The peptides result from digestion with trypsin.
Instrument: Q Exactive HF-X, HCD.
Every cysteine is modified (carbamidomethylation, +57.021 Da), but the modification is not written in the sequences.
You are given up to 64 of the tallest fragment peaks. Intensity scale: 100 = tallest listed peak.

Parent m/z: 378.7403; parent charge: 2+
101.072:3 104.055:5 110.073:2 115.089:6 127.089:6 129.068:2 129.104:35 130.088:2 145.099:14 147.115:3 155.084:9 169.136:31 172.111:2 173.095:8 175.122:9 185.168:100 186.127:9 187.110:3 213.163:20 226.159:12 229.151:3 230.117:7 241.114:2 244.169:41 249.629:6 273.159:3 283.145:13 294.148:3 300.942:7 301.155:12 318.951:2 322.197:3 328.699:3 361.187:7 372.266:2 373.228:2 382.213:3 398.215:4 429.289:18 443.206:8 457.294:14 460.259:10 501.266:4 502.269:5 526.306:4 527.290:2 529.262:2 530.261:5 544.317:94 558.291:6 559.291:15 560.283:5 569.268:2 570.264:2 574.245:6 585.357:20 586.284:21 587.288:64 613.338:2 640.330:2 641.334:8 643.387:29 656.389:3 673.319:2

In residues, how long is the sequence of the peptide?
Residue count: 7.

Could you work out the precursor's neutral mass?
755.466 Da, calculated as (m/z − 1.00728) × 2.

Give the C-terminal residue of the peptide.
Lysine, symbol K.

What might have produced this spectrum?
LVDGKPK
Probability correct: 99%
Not ruled out: nothing close

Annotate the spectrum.
y1-H2O 129.104
y1-NH3 130.088
y1 147.115
a2 185.168
int GK 186.127
b2 213.163
y2-H2O 226.159
y2 244.169
int DGK 301.155
y6++ 322.197
y3 372.266
y4 429.289
y5-H2O 526.306
y5-NH3 527.290
y5 544.317
y6 643.387